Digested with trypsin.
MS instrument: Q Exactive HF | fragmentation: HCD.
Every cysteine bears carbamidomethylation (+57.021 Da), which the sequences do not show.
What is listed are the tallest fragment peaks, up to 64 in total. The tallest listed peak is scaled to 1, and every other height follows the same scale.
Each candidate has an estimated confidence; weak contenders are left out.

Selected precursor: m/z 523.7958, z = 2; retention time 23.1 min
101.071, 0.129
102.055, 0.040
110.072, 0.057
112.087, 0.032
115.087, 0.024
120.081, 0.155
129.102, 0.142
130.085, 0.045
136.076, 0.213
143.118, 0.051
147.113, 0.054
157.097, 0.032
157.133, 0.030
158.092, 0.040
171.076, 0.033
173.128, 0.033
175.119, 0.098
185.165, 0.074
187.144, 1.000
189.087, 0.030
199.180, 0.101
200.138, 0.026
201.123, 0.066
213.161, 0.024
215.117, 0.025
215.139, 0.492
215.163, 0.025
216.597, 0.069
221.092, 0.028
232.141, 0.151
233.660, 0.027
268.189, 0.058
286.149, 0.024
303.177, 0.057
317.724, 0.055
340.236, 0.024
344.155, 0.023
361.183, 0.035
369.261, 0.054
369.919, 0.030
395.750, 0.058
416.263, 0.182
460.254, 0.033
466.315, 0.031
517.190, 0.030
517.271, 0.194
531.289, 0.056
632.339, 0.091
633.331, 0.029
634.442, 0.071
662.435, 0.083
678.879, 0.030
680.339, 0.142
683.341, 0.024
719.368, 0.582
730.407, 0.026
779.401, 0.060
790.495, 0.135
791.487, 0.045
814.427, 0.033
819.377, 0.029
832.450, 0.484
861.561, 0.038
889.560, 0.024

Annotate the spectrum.
  112.087 imm. R-NH3
  158.092 y1-NH3
  171.076 ST-H2O internal
  173.128 IS-CO internal
  175.119 y1
  187.144 a2
  189.087 ST internal
  201.123 IS internal
  215.117 y2-NH3
  215.139 b2
  232.141 y2
  286.149 y3-NH3
  303.177 y3
  416.263 y4
  531.289 y5
  632.339 y6
  719.368 y7
  832.450 y8

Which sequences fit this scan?
TLISTDIAGR
Match confidence: 99%